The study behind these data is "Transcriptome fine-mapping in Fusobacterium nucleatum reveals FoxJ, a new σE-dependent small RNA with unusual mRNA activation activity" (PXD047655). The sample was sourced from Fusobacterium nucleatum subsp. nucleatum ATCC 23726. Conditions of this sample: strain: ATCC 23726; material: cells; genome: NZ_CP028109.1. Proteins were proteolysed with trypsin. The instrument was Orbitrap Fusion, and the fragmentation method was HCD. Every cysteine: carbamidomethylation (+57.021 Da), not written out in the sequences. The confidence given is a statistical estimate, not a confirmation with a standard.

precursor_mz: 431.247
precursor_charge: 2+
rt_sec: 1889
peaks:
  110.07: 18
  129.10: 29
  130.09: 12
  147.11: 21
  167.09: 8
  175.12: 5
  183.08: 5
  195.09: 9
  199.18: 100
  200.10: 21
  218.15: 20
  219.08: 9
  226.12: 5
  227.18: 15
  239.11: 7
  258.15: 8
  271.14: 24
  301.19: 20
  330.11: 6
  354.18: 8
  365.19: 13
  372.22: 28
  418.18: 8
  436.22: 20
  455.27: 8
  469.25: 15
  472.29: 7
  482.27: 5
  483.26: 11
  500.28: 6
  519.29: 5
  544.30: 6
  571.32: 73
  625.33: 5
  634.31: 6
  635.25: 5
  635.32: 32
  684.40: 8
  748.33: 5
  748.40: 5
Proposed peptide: LIAQAM(ox)AK
Match probability: 99%
Elemental formula: C37H68N10O11S | Calculated mass: 860.4790 Da | Cleavages seen: 6 of 7 | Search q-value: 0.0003 | Precursor neutral mass: 860.479 Da | Order taken from the database: A3-Q4
Explained peaks: 147.11 = y1 | 218.15 = y2 | 365.19 = y3 | 436.22 = y4 | 635.32 = y6 | 748.40 = y7 | 227.18 = b2 | 129.10 = y1-H2O | 130.09 = y1-NH3 | 301.19 = y3-CH4SO | 372.22 = y4-CH4SO | 500.28 = y5-CH4SO | 571.32 = y6-CH4SO | 684.40 = y7-CH4SO | 199.18 = a2 | 271.14 = int. AQA | 418.18 = int. AQAM(ox)